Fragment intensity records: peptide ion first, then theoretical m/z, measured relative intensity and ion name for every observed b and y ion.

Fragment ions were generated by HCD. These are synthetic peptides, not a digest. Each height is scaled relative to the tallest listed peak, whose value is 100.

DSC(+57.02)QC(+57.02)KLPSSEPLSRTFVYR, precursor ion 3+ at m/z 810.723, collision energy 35
1138.637:2 "y9"
1034.536:2 "y17++"
970.507:11 "y16++"
892.365:7 "b7"
890.491:13 "y15++"
826.444:32 "y14++"
779.281:1 "b6"
769.902:100 "y13++"
721.375:5 "y12++"
685.367:4 "y5"
677.859:3 "y11++"
651.186:7 "b5"
634.343:2 "y10++"
584.319:2 "y4"
569.822:36 "y9++"
491.155:10 "b4"
464.754:1 "y7++"
437.251:3 "y3"
421.238:1 "y6++"
363.097:12 "b3"
338.182:4 "y2"
203.066:9 "b2"
175.119:31 "y1"

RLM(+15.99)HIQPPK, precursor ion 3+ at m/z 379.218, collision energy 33
795.429:19 "b6"
667.371:38 "b5"
582.361:4 "y5"
554.287:100 "b4"
469.277:5 "y4"
446.745:3 "b7++"
417.228:25 "b3"
398.218:87 "b6++"
360.214:3 "y6++"
341.218:96 "y3"
334.189:25 "b5++"
277.647:28 "b4++"
270.192:10 "b2"
244.166:64 "y2"
171.113:2 "y3++"
147.113:20 "y1"

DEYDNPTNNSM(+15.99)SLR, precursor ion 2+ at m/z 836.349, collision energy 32
1264.559:12 "y11"
1149.532:18 "y10"
1035.489:100 "y9"
938.436:22 "y8"
837.388:15 "y7"
723.345:10 "y6"
609.302:19 "y5"
523.167:17 "b4"
518.248:35 "y9++"
375.235:11 "y3"
245.077:66 "b2"
175.119:17 "y1"

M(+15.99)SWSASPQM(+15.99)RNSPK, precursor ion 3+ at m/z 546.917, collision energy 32
1060.520:5 "y9"
973.488:18 "y8"
876.436:5 "y7"
746.354:21 "y13++"
702.838:39 "y12++"
609.798:100 "y11++"
566.282:30 "y10++"
530.764:37 "y9++"
487.248:36 "y8++"
421.154:14 "b3"
244.166:23 "y2"
235.075:22 "b2"
147.113:19 "y1"

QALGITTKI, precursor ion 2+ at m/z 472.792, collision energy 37
816.519:4 "y8"
745.482:13 "y7"
632.398:45 "y6"
575.376:6 "y5"
483.293:3 "b5"
462.292:55 "y4"
407.245:11 "b8++"
370.208:4 "b4"
361.245:41 "y3"
313.187:19 "b3"
260.197:100 "y2"
200.103:32 "b2"
132.102:26 "y1"